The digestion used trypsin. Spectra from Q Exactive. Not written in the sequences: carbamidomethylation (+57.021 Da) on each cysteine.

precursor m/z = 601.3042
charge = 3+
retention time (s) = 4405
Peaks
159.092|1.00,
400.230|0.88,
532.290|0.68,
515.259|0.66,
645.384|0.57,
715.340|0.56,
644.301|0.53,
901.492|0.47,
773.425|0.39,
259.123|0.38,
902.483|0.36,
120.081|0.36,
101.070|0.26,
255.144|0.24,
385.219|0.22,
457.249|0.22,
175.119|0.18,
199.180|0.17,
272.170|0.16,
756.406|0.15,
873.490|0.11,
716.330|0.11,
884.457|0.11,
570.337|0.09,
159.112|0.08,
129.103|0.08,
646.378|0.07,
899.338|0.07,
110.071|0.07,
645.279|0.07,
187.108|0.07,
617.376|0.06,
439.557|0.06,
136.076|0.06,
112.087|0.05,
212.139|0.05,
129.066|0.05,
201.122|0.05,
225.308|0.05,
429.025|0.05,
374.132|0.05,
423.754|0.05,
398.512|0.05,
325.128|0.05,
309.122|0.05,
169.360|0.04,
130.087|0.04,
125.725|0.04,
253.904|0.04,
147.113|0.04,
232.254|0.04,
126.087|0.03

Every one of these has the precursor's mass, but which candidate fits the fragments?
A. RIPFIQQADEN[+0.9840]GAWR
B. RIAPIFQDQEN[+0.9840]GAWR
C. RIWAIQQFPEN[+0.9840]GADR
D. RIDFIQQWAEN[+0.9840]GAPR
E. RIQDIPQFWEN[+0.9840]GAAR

Chosen: D (RIDFIQQWAEN[+0.9840]GAPR). In terms of matched b and y ions, the counts are 1 for A, 1 for B, 1 for C, 11 for D and 1 for E.

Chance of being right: 0.99
Peak labels: {"175.119": "y1", "272.170": "y2", "400.230": "y4", "515.259": "y5", "644.301": "y6", "715.340": "y7", "385.219": "b3", "532.290": "b4", "645.384": "b5", "773.425": "b6", "901.492": "b7", "255.144": "y2-NH3", "756.406": "b6-NH3", "884.457": "b7-NH3", "617.376": "a5", "873.490": "a7", "129.066": "internal GA", "101.070": "immonium Q", "112.087": "immonium R-NH3", "120.081": "immonium F", "159.092": "immonium W"}